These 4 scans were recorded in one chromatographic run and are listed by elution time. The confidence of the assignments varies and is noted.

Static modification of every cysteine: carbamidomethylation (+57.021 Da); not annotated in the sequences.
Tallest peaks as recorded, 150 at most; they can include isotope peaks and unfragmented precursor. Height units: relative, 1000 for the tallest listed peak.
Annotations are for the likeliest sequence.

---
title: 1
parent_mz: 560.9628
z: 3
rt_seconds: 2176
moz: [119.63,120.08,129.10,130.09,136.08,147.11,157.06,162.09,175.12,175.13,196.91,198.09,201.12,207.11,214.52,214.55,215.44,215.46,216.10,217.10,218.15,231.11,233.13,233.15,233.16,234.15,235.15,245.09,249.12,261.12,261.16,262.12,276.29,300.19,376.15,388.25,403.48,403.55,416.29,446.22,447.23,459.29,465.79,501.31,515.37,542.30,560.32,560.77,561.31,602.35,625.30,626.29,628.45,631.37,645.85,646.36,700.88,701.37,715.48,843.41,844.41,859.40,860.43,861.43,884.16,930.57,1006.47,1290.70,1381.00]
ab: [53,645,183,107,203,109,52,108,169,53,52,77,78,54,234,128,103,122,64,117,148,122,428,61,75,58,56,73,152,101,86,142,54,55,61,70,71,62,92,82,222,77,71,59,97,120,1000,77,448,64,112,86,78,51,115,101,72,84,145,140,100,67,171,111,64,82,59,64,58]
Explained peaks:
120.08  immonium F
175.12  y1
245.09  b2-NH3
262.12  b2
300.19  int. SLV
416.29  y3
465.79  y8++
501.31  y9++
515.37  y4
602.35  y11++
628.45  y5
645.85  y12++
646.36  y12++ 13C
700.88  y13-H2O++
701.37  y13-NH3++
715.48  y6
930.57  y8
1290.70  y12
Candidate: FNQSSDASQSLVIKR at M+1 [0.99]

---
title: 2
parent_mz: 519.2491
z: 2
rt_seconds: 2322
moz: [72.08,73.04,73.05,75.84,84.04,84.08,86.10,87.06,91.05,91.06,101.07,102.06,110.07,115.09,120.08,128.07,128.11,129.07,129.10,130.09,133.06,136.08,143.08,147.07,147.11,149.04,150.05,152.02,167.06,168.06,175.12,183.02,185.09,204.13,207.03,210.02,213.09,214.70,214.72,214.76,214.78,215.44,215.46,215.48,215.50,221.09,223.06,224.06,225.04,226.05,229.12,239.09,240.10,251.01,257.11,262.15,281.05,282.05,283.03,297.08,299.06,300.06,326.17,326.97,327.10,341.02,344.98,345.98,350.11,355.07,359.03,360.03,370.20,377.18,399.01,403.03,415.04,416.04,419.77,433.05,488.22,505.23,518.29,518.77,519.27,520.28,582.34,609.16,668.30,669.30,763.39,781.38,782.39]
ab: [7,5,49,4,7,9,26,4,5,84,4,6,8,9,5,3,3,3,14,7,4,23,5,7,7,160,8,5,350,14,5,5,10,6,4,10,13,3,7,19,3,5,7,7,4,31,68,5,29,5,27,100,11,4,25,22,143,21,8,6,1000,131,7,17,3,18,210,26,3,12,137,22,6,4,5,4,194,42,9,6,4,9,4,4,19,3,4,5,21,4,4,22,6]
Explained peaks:
84.04  immonium E-H2O
86.10  immonium L/I
101.07  immonium Q
102.06  immonium E
128.07  b1
136.08  immonium Y
175.12  y1
229.12  a2
257.11  b2
262.15  y2
370.20  b3
377.18  y3
505.23  y4
668.30  y5
669.30  y5 13C
763.39  y6-H2O
781.38  y6
782.39  y6 13C
Candidate: [Delta:H(2)C(2)]-TELYQDSR [0.40]

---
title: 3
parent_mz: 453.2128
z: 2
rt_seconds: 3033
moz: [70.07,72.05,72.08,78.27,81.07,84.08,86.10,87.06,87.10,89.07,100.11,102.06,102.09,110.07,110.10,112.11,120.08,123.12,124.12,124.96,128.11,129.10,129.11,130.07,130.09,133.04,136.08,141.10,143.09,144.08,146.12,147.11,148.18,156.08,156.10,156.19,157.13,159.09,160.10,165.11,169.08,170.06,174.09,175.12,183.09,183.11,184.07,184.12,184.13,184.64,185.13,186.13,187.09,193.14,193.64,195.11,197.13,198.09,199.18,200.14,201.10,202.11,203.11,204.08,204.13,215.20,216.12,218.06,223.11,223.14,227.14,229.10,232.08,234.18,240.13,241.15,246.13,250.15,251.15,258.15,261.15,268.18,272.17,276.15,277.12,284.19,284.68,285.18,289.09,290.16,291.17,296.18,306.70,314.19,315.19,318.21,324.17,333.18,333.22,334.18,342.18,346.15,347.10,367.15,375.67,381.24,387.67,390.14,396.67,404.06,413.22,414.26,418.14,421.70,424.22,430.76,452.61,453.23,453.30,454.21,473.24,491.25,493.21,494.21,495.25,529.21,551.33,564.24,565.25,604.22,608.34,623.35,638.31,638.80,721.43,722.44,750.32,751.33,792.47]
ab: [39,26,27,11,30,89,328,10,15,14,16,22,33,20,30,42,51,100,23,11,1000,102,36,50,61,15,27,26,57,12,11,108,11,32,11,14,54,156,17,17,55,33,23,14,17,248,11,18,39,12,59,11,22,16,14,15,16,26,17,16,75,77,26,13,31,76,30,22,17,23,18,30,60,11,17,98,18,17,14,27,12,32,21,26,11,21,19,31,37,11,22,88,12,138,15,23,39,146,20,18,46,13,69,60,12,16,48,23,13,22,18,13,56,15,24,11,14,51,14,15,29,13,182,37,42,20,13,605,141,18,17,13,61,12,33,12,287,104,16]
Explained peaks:
84.08  immonium K-NH3
86.10  immonium L/I
87.10  immonium L/I 13C
102.06  immonium E
128.11  a1
129.10  y1-H2O
129.11  a1 13C
130.09  y1-NH3
133.04  immonium C(cam)
147.11  y1
156.10  b1
159.09  immonium W
160.10  immonium W 13C
204.08  int. AC-CO
218.06  int. CG
232.08  int. AC
258.15  y2-H2O
276.15  y2
289.09  int. ACG
314.19  a2
315.19  a2 13C
324.17  b2-H2O
333.18  y3
334.18  y3 13C
342.18  b2
347.10  int. CGE
367.15  y6-NH3++
375.67  y6++
413.22  b3
418.14  int. ACGE
493.21  y4
494.21  y4 13C
564.24  y5
565.25  y5 13C
750.32  y6
751.33  y6 13C
Candidate: [Acetyl]-LWACGEK [0.85]

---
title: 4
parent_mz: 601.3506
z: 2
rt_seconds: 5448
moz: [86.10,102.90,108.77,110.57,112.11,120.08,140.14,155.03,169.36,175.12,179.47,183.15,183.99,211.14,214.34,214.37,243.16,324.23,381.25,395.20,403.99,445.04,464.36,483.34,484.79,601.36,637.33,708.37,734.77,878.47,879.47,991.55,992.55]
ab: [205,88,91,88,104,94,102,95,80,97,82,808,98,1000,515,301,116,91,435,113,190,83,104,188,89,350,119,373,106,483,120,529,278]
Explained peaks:
86.10  immonium L/I
112.11  a1
175.12  y1
183.15  a2
211.14  b2
324.23  b3
381.25  b4
395.20  y3
637.33  y5
708.37  y6
878.47  y8
879.47  y8 13C
991.55  y9
992.55  y9 13C
Candidate: [Delta:H(2)C(2)]-LALGIALEGYR [0.85]

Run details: The specimen is from Saccharomyces cerevisiae. Experimental condition: strain: VBD2070; material: meiotic cells; genotype: ndt80 deletion, Exo1-TAP, inducible CDC5; treatment: CDC5 induction; time: 8 h 15 min in meiosis (1 h 15 min after CDC5 induction); medium: sporulation medium; extract: Exo1-TAP pull-down, excised gel band. The protein sample was treated with trypsin for digestion. For these measurements the instrument was Q Exactive HF-X and fragmentation was done by HCD.